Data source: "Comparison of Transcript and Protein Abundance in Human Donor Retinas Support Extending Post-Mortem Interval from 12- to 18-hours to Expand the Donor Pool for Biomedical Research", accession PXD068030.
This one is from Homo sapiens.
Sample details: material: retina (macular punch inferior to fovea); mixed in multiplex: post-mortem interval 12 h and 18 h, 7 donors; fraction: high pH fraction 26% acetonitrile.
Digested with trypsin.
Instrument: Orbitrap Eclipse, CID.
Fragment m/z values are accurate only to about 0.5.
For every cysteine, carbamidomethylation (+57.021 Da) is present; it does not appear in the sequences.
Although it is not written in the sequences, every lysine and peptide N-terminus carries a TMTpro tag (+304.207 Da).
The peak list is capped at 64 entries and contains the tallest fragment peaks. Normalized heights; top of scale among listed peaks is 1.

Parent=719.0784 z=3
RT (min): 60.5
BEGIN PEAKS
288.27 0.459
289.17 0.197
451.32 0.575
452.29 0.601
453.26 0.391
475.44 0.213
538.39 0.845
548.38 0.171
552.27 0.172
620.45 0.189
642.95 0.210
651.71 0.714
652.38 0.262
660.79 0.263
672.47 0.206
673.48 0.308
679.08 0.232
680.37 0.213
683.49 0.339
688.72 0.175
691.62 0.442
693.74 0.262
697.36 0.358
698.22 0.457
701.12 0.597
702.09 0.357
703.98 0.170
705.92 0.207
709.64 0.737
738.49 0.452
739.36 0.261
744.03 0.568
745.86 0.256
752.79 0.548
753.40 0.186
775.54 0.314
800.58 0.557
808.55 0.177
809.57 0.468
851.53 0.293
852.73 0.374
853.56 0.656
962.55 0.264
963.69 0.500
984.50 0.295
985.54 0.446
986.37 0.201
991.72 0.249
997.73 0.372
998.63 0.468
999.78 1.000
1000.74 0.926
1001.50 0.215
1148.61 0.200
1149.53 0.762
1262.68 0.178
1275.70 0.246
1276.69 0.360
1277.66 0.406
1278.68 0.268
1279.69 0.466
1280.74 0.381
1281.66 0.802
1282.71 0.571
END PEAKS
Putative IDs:
1. LRAEEASLQDSLSK [almost certain, 99%]
Mods: only the fixed ones
Molecular formula: C80[13C]14H161N21[15N]4O31
Error: -0.4 ppm
Share of listed intensity explained: 23%
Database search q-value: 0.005
Residues the ladder does not order: L1-E4, A6-Q9
Labelled peaks:
BEGIN PEAKS
288.27 0.459 (unassigned)
289.17 0.197 (unassigned)
451.32 0.575 (y1)
452.29 0.601 (b5++)
453.26 0.391 (unassigned)
475.44 0.213 (unassigned)
538.39 0.845 (y2)
548.38 0.171 (unassigned)
552.27 0.172 (unassigned)
620.45 0.189 (unassigned)
642.95 0.210 (b9-H2O++)
651.71 0.714 (unassigned)
652.38 0.262 (unassigned)
660.79 0.263 (unassigned)
672.47 0.206 (unassigned)
673.48 0.308 (unassigned)
679.08 0.232 (unassigned)
680.37 0.213 (unassigned)
683.49 0.339 (unassigned)
688.72 0.175 (unassigned)
691.62 0.442 (y10++)
693.74 0.262 (unassigned)
697.36 0.358 (unassigned)
698.22 0.457 (unassigned)
701.12 0.597 (unassigned)
702.09 0.357 (unassigned)
703.98 0.170 (unassigned)
705.92 0.207 (unassigned)
709.64 0.737 (b10++)
738.49 0.452 (y4)
739.36 0.261 (y4 iso1)
744.03 0.568 (unassigned)
745.86 0.256 (unassigned)
752.79 0.548 (b11++)
753.40 0.186 (unassigned)
775.54 0.314 (unassigned)
800.58 0.557 (unassigned)
808.55 0.177 (unassigned)
809.57 0.468 (b12++)
851.53 0.293 (unassigned)
852.73 0.374 (unassigned)
853.56 0.656 (y5)
962.55 0.264 (unassigned)
963.69 0.500 (unassigned)
984.50 0.295 (unassigned)
985.54 0.446 (unassigned)
986.37 0.201 (unassigned)
991.72 0.249 (unassigned)
997.73 0.372 (unassigned)
998.63 0.468 (unassigned)
999.78 1.000 (unassigned)
1000.74 0.926 (unassigned)
1001.50 0.215 (unassigned)
1148.61 0.200 (unassigned)
1149.53 0.762 (unassigned)
1262.68 0.178 (unassigned)
1275.70 0.246 (unassigned)
1276.69 0.360 (unassigned)
1277.66 0.406 (unassigned)
1278.68 0.268 (unassigned)
1279.69 0.466 (unassigned)
1280.74 0.381 (unassigned)
1281.66 0.802 (unassigned)
1282.71 0.571 (unassigned)
END PEAKS